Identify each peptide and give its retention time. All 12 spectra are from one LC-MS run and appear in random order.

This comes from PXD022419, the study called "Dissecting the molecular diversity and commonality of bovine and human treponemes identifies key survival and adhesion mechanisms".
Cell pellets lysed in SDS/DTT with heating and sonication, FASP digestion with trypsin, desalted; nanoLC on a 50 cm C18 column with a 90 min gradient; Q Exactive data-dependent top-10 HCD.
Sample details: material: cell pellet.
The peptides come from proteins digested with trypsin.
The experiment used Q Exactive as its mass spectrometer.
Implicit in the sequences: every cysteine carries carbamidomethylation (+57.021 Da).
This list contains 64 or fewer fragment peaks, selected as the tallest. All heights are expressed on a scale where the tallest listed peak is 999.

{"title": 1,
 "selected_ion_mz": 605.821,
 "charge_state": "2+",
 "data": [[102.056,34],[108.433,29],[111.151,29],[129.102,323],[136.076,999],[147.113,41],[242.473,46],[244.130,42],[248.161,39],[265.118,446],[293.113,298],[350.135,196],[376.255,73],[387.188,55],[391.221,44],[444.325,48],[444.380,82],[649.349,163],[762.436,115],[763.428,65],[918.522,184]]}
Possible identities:
- YEGVISADKTK, confident
Peak annotations:
mz,ion
136.08,immonium Y
265.12,a2
129.10,y1-H2O
293.11,b2
350.14,b3
918.52,y9
649.35,y6
762.44,y7
376.26,y3
387.19,int ISAD
244.13,int DK
147.11,y1
248.16,y2
102.06,immonium E
Elution time: 24.1 minutes

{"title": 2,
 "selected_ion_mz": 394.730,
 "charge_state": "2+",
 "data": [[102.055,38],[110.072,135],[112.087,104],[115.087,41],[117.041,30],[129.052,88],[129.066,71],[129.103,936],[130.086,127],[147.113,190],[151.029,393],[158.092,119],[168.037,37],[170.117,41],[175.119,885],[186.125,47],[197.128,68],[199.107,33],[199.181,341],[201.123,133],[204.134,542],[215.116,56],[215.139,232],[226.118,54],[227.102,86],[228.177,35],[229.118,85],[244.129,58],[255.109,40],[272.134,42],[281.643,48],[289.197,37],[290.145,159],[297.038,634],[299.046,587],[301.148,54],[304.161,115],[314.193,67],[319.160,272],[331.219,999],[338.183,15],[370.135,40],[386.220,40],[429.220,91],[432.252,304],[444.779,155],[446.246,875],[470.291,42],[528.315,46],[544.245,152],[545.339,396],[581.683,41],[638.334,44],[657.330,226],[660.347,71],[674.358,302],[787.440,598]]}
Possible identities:
- KDIIDGK, confident
Peak annotations:
mz,ion
129.10,y1-H2O
204.13,y2
545.34,y5
432.25,y4
319.16,y3
147.11,y1
130.09,y1-NH3
227.10,b2-NH3
660.35,y6
244.13,b2
301.15,y3-H2O
226.12,b2-H2O
186.13,y2-H2O
470.29,b4
386.22,p-NH3 2+
Elution time: 18.5 minutes

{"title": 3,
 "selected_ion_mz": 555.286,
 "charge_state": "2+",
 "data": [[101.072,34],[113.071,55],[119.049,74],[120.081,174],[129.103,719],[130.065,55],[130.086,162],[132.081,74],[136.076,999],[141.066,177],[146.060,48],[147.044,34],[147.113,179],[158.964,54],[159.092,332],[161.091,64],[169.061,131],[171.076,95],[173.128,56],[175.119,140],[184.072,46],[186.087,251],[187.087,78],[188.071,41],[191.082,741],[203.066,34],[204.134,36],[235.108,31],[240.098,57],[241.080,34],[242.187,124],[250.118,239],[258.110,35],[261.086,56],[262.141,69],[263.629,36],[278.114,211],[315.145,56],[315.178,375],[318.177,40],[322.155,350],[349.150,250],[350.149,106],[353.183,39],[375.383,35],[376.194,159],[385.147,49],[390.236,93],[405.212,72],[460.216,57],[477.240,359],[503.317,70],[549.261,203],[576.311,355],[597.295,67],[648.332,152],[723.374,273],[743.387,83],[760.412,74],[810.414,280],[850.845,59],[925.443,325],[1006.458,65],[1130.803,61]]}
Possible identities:
- NYALVGSSGGGK, probable
Peak annotations:
mz,ion
136.08,immonium Y
129.10,y1-H2O
349.15,b3
250.12,a2
278.11,b2
549.26,y7
147.11,y1
130.09,y1-NH3
648.33,y8
405.21,y5
261.09,b2-NH3
318.18,y4
204.13,y2
Probably mixed in: NADSFVTGSGR, charge 2, m/z 555.76; its peaks: y1 175.12, b2 186.09, y4 376.19, y5 477.24, y6 576.31, y8 810.41, y9 925.44
Elution time: 30.7 minutes

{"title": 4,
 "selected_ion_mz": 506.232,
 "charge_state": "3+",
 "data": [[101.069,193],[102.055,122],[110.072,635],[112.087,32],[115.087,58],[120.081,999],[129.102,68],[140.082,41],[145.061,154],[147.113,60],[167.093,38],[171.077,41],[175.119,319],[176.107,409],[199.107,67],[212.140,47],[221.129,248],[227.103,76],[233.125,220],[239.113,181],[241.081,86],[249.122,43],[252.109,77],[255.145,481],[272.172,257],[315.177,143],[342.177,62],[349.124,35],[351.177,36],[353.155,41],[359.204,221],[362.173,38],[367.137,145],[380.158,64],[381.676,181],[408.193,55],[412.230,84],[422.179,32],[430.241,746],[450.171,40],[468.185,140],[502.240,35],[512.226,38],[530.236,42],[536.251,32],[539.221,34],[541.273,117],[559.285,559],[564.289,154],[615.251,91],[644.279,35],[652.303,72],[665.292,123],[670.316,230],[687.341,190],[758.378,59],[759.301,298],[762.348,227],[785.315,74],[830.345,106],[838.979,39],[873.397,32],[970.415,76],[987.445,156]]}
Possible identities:
- SGFTHNDAQEASPR, confident
Peak annotations:
mz,ion
120.08,immonium F
430.24,y4
110.07,immonium H
559.29,y5
255.15,y2-NH3
175.12,y1
759.30,b7
272.17,y2
670.32,y6-NH3
359.20,y3
687.34,y6
239.11,int TH
987.45,y9
145.06,b2
367.14,int HND
468.19,int THND
102.06,immonium E
541.27,y5-H2O
830.35,b8
412.23,y4-H2O
252.11,int HN
970.42,y9-NH3
380.16,b7 2+
342.18,y3-NH3
758.38,y7
530.24,b5
353.16,int THN
512.23,b5-H2O
502.24,a5
644.28,b6
112.09,immonium R-NH3
Probably mixed in: FTPEQCTK, charge 2, m/z 505.74; its peaks: y1 147.11, b2 249.12, y3 408.19, y4 536.25, y5 665.29, y6 762.35
Elution time: 21.4 minutes

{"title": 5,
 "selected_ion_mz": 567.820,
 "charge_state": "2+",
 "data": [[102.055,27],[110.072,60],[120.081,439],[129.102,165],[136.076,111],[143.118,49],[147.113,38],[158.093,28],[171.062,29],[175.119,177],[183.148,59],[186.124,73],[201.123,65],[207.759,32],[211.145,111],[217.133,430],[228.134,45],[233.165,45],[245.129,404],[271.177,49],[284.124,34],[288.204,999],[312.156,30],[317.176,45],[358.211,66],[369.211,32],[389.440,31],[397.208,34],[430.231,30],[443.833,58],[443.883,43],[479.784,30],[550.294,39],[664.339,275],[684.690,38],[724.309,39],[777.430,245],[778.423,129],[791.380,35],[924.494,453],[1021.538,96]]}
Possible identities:
- IPFINFDIR, confident
Peak annotations:
mz,ion
288.20,y2
924.49,y7
120.08,immonium F
217.13,int PF-CO
245.13,int PF
664.34,y5
777.43,y6
175.12,y1
211.15,b2
1021.54,y8
358.21,b3
183.15,a2
271.18,y2-NH3
228.13,int IN
550.29,y4
158.09,y1-NH3
Elution time: 69.0 minutes

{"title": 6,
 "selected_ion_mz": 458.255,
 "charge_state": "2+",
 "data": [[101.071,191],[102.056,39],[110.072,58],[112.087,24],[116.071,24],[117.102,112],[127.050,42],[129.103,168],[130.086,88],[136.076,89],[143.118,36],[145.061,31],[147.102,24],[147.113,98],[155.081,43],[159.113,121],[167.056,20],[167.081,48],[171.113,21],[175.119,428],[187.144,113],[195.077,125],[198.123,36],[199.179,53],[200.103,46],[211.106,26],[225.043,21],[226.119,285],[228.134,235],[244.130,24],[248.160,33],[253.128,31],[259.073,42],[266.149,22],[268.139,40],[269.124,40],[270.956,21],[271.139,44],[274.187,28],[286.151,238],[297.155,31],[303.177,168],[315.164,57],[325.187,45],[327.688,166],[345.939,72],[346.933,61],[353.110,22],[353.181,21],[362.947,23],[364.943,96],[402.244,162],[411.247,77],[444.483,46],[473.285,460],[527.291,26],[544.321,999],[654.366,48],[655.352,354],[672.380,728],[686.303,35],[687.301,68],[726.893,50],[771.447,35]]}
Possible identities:
- GSVQAAVQR, confident
Peak annotations:
mz,ion
544.32,y5
672.38,y6
473.29,y4
175.12,y1
655.35,y6-NH3
226.12,b3-H2O
286.15,y2-NH3
228.13,int VQ
101.07,immonium Q
303.18,y2
402.24,y3
315.16,int SVQ
200.10,int QA
271.14,int QAA
127.05,b2-H2O
143.12,int AV-CO
771.45,y7
297.16,int SVQ-H2O
145.06,b2
527.29,y5-NH3
244.13,b3
112.09,immonium R-NH3
171.11,int AV
Elution time: 20.4 minutes

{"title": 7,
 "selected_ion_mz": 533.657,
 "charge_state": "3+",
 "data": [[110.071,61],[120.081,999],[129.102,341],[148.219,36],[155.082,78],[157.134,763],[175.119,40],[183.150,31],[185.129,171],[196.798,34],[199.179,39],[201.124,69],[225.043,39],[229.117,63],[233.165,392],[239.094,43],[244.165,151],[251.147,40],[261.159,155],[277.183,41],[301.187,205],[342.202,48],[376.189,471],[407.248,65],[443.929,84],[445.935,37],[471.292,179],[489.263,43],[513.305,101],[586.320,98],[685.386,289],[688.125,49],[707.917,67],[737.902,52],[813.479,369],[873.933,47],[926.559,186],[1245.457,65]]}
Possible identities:
- ALFLDLIKVDGIGPK, confident
Peak annotations:
mz,ion
120.08,immonium F
157.13,a2
376.19,int FLD
233.17,int LF-CO
813.48,y8
129.10,y1-H2O
685.39,y7
301.19,y3
926.56,y9
471.29,y5
185.13,b2
261.16,int LF
244.17,y2
586.32,y6
155.08,int GP
201.12,int LD-CO
707.92,y13 2+
407.25,y8 2+
229.12,int LD
342.20,int LDL
Elution time: 70.9 minutes

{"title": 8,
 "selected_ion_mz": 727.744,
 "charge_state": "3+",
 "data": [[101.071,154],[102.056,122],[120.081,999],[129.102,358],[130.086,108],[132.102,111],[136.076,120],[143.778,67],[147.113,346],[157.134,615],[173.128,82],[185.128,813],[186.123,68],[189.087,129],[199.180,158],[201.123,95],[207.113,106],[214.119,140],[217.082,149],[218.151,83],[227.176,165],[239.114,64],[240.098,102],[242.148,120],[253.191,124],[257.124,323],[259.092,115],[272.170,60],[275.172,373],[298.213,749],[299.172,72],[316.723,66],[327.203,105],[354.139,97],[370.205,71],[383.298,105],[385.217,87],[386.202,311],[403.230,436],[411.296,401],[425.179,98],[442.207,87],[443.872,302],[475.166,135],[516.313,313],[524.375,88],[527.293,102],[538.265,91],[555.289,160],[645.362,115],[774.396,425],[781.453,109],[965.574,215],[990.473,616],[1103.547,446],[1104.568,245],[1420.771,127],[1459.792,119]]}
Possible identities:
- ALILLQQNAILSEEELQGAK, confident
Peak annotations:
mz,ion
185.13,b2
298.21,b3
990.47,y9
157.13,a2
1103.55,y10
403.23,y4
774.40,y7
411.30,b4
275.17,y3
129.10,y1-H2O
147.11,y1
257.12,int QQ
516.31,y5
386.20,y4-NH3
965.57,b9
227.18,int LI
199.18,int LI-CO
101.07,immonium Q
217.08,int SE
475.17,int SEEE
189.09,int SE-CO
102.06,immonium E
242.15,int LQ
645.36,y6
259.09,int EE
130.09,y1-NH3
201.12,y2-NH3
524.38,b5
442.21,int QQNA
385.22,y4-H2O
218.15,y2
299.17,int NAI
Elution time: 68.0 minutes

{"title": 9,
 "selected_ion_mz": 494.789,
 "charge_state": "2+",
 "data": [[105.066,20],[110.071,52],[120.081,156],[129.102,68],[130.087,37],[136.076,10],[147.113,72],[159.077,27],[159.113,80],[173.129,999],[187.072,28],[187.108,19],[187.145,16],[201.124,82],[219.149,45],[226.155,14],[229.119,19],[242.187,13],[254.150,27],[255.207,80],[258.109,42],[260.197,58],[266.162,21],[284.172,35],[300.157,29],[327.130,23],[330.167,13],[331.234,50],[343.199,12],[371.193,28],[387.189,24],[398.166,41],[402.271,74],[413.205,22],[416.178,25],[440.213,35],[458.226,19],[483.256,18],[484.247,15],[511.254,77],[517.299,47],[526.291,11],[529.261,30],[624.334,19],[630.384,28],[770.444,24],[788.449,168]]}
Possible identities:
- SIGTIDAALK, confident
Peak annotations:
mz,ion
173.13,a2
788.45,y8
201.12,b2
402.27,y4
147.11,y1
129.10,y1-H2O
260.20,y2
331.23,y3
517.30,y5
258.11,int DAA
130.09,y1-NH3
300.16,int IDA
630.38,y6
371.19,int IDAA
187.07,int DA
159.08,int GT
387.19,int GTID
770.44,y8-H2O
229.12,int ID
330.17,int TID
242.19,y2-H2O
Elution time: 42.7 minutes

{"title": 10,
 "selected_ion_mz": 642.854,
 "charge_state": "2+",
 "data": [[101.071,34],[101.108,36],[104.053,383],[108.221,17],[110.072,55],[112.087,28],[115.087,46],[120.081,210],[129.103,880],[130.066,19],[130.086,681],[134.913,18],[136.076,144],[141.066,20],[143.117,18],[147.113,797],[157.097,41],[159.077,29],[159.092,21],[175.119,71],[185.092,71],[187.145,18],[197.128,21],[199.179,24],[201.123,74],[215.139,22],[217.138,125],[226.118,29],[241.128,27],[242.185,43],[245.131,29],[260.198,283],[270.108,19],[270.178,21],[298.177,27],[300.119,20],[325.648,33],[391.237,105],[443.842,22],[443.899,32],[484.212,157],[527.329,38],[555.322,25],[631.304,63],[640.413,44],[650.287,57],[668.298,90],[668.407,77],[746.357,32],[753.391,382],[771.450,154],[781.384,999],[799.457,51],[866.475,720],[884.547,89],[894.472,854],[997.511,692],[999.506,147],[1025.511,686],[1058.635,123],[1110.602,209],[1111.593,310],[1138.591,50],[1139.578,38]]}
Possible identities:
- (-17.03)-QDTRPSLIMLK, confident
Peak annotations:
mz,ion
781.38,b7
129.10,y1-H2O
894.47,b8
147.11,y1
866.48,a8
997.51,a9
1025.51,b9
130.09,y1-NH3
104.05,immonium M
753.39,a7
260.20,y2
1110.60,a10
484.21,b4
217.14,int IM-CO
1058.64,y9
391.24,y3
668.30,b6
201.12,int SL
185.09,int PS
650.29,b6-H2O
1138.59,b10
242.19,y2-H2O
157.10,int PS-CO
101.11,immonium K
101.07,immonium Q
325.65,b6-H2O 2+
245.13,int IM
112.09,immonium R-NH3
298.18,int PSL
300.12,a3
Elution time: 52.7 minutes

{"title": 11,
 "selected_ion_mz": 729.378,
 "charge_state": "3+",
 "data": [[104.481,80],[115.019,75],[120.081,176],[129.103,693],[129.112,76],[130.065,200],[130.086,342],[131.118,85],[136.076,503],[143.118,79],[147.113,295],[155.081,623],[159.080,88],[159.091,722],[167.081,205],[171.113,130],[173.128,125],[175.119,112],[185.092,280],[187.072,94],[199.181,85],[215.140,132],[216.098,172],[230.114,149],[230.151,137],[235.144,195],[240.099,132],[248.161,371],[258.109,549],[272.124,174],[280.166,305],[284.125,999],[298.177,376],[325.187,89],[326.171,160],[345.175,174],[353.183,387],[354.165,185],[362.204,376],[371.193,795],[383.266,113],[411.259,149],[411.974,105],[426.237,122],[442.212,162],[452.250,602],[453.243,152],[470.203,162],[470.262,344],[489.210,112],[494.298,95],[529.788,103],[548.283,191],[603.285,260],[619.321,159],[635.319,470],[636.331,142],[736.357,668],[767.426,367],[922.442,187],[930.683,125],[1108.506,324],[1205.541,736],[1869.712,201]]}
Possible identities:
- QEIVPSLLTPGEWTSWNTK, confident
Peak annotations:
mz,ion
284.13,int PGE
371.19,b3
159.09,immonium W
129.10,y1-H2O
736.36,y6
155.08,int PG
452.25,b4-H2O
258.11,b2
635.32,y5
353.18,b3-H2O
362.20,y3
298.18,int PSL
248.16,y2
767.43,b7
470.26,b4
130.09,y1-NH3
1108.51,y9
280.17,int PSL-H2O
147.11,y1
185.09,int PS
603.29,y10 2+
167.08,int PS-H2O
548.28,y4
922.44,y7
354.17,b3-NH3
345.18,y3-NH3
216.10,int NT
470.20,int PGEW
230.11,a2
411.26,int PSLL
636.33,b6-H2O
230.15,y2-H2O
240.10,b2-H2O
215.14,int LT
489.21,int TSWN
187.07,int GE
Elution time: 74.3 minutes

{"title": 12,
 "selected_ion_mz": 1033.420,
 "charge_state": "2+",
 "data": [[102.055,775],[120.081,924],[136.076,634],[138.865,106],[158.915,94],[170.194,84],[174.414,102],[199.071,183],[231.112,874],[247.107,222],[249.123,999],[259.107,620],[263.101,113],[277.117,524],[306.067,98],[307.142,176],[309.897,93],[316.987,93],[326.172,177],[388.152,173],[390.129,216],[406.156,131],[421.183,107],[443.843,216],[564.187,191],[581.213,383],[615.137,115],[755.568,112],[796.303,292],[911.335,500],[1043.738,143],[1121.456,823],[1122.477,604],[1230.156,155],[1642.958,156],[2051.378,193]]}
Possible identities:
- EFEYDFNPIDSQCNCK, confident
Peak annotations:
mz,ion
249.12,a2
120.08,immonium F
1121.46,y9
102.06,a1
136.08,immonium Y
259.11,b2-H2O
277.12,b2
911.34,y7
581.21,y4
796.30,y6
564.19,y4-NH3
307.14,y2
388.15,b3-H2O
406.16,b3
263.10,int DF
421.18,y3
Elution time: 58.3 minutes